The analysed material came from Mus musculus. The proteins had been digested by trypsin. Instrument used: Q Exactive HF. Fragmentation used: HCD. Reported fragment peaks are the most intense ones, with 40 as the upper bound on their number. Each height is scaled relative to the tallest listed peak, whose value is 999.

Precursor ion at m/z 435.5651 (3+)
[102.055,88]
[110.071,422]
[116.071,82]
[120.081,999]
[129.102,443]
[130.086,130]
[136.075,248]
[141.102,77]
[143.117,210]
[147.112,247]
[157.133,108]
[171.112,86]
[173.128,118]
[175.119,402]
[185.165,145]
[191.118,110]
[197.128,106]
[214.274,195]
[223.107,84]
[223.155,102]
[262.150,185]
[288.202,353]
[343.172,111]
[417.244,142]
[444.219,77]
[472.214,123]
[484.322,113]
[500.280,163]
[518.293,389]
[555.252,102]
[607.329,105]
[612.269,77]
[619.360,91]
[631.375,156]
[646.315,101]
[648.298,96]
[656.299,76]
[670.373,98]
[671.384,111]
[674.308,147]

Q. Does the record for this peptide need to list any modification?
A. Negative.

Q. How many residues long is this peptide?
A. Residue count: 11.

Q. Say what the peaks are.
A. imm(E) 102.055 | y1+ 175.119 | y2+ 288.202 | b3+ 343.172 | y3+ 417.244 | a4+ 444.219 | b4+ 472.214 | y4-H2O+ 500.280 | y4+ 518.293 | b5-H2O+ 555.252 | y5+ 631.375 | a6+ 646.315 | b6-H2O+ 656.299 | b6+ 674.308

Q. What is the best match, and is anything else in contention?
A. RDAETTLTELR, 0.99

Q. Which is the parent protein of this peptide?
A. Keratin, type I cytoskeletal 18 (Krt18, P05784), residues 283 to 293.